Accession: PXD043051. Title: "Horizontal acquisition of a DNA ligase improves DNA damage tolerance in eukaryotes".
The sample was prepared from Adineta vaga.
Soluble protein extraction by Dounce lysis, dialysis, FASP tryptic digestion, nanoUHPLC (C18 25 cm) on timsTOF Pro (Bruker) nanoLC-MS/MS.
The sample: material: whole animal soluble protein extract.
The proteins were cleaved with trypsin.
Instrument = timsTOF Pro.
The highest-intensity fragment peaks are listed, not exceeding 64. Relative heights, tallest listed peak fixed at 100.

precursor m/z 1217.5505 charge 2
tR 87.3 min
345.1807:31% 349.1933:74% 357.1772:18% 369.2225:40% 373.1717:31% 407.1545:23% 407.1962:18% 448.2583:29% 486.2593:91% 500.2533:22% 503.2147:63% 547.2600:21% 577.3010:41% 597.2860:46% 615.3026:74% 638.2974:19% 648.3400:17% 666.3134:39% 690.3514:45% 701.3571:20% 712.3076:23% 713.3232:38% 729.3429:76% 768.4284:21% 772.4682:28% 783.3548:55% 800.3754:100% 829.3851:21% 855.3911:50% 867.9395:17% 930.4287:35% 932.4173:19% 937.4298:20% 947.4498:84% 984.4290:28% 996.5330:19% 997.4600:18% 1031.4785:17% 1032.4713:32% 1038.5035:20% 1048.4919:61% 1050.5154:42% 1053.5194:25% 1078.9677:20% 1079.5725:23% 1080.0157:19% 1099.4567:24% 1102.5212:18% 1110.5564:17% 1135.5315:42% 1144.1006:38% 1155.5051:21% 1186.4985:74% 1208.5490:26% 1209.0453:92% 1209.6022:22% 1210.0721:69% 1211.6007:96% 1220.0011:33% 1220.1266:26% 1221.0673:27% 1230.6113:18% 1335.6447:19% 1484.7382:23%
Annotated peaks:
| m/z | ion |
|---|---|
| 800.3754 | b(8) |
| 1209.0453 | parent-NH3++ |
| 486.2593 | b(5) |
| 947.4498 | b(9) |
| 729.3429 | b(7) |
| 1186.4985 | y(10) |
| 349.1933 | y(3) |
| 615.3026 | b(6) |
| 1048.4919 | b(10) |
| 783.3548 | b(8)-NH3 |
| 855.3911 | y(7) |
| 597.2860 | b(6)-H2O |
| 1135.5315 | b(11) |
| 577.3010 | y(5) |
| 930.4287 | b(9)-NH3 |
| 373.1717 | b(4) |
| 448.2583 | y(4) |
| 984.4290 | y(8) |
| 1208.5490 | parent-H2O++ |
| 1099.4567 | y(9) |
| 712.3076 | b(7)-NH3 |
| 1335.6447 | b(13) |
| 357.1772 | internal LEN |
| 1230.6113 | b(12)-H2O |
| 407.1962 | internal AFTS |
| 1031.4785 | y(18)++ |
Best hit: ASDVLENAFTSLSDEDYEVAMK
Estimated confidence: confident, 99%
Mods: none; Chemical formula: C104H160N24O41S; Calculated mass: 2433.0894 Da; Error: -1.2 ppm; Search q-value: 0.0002; Measured neutral mass: 2433.086 Da; Specificity: one end was not made by the enzyme; Order not fixed by the main ion series: A1-V4, D16-Y17, A20-K22